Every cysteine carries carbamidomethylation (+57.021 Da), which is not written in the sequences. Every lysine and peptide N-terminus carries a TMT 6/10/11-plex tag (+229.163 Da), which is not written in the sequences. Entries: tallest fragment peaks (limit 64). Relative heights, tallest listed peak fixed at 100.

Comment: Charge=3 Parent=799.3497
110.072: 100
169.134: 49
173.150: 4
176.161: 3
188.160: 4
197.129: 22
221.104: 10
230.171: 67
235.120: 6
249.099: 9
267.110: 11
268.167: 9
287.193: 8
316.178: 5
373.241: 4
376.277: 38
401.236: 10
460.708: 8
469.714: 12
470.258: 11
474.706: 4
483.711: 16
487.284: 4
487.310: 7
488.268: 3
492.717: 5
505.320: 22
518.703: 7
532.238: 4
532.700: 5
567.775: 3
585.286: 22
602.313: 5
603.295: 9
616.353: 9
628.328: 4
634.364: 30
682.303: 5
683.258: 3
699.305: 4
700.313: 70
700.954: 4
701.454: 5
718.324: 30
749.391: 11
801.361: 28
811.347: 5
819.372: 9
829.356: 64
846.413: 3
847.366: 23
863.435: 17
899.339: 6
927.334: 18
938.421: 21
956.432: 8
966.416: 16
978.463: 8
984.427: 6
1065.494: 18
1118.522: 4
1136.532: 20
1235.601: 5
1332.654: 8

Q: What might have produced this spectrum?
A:
* GNS(+79.97)DDEHPVASDNDEEK | 99%

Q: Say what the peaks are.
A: 376.277 -> y1, 505.320 -> y2, 634.364 -> y3, 749.391 -> y4, 863.435 -> y5, 978.463 -> y6, 1065.494 -> y7, 1136.532 -> y8, 1235.601 -> y9, 1332.654 -> y10, 287.193 -> b1, 401.236 -> b2, 683.258 -> b4, 927.334 -> b6, 532.700 -> b7++, 487.310 -> y2-H2O, 616.353 -> y3-H2O, 846.413 -> y5-NH3, 1118.522 -> y8-H2O, 470.258 -> b3-H3PO4, 585.286 -> b4-H3PO4, 700.313 -> b5-H3PO4, 829.356 -> b6-H3PO4, 966.416 -> b7-H3PO4, 483.711 -> b7-H3PO4++, 532.238 -> b8-H3PO4++, 718.324 -> b12-H3PO4++, 373.241 -> a2, 899.339 -> a6, 169.134 -> internal PV-CO, 197.129 -> internal PV, 235.120 -> internal HP, 249.099 -> internal EH-H2O, 267.110 -> internal EH, 268.167 -> internal PVA, 110.072 -> Imm-H, 230.171 -> whole tag

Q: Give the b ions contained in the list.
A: b1, b2, b4, b6 and b7.